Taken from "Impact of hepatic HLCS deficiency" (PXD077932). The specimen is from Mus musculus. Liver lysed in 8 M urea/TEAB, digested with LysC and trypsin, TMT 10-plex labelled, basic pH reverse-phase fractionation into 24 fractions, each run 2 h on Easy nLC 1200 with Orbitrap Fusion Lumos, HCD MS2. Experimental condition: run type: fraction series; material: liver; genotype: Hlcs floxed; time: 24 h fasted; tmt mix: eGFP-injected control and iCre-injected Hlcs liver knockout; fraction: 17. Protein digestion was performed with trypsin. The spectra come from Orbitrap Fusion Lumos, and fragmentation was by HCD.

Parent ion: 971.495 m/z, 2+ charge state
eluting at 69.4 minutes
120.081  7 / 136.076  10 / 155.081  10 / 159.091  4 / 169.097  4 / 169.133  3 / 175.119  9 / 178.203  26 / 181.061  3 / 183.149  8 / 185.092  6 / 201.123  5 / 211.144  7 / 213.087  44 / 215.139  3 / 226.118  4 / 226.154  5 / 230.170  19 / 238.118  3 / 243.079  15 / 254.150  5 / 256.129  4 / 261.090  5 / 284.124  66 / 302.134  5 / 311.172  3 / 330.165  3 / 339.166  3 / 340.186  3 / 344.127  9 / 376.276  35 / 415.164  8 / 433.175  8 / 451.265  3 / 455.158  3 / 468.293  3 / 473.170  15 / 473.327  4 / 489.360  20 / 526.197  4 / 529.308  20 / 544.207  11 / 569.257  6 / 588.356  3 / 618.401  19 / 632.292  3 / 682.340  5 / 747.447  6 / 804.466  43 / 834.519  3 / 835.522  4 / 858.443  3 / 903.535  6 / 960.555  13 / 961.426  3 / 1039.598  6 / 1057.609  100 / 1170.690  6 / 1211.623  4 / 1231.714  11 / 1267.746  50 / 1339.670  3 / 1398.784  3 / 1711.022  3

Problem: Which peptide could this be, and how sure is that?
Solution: {"[Acetyl]-SMPDAMPLPGVGEELK[TMT6plex]": 0.99}

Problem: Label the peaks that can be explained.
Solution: 376.276 [y1] | 489.360 [y2] | 618.401 [y3] | 747.447 [y4] | 804.466 [y5] | 903.535 [y6] | 960.555 [y7] | 1057.609 [y8] | 529.308 [y8++] | 1170.690 [y9] | 1267.746 [y10] | 1398.784 [y11] | 261.090 [b2] | 473.170 [b4] | 544.207 [b5] | 1039.598 [y8-H2O] | 243.079 [b2-H2O] | 455.158 [b4-H2O] | 526.197 [b5-H2O] | 155.081 [PG internal] | 183.149 [PL-CO internal] | 185.092 [PD-CO internal] | 211.144 [PL internal] | 213.087 [PD internal] | 254.150 [PGV internal] | 284.124 [PDA internal] | 311.172 [PGVG internal] | 344.127 [MPD internal] | 415.164 [MPDA internal] | 569.257 [PGVGEE internal] | 230.170 [whole tag]

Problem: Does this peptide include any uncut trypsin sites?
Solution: Count: 0.

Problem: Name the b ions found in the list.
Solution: b2, b4 and b5.

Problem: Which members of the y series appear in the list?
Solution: y1, y2, y3, y4, y5, y6, y7, y8, y9, y10 and y11.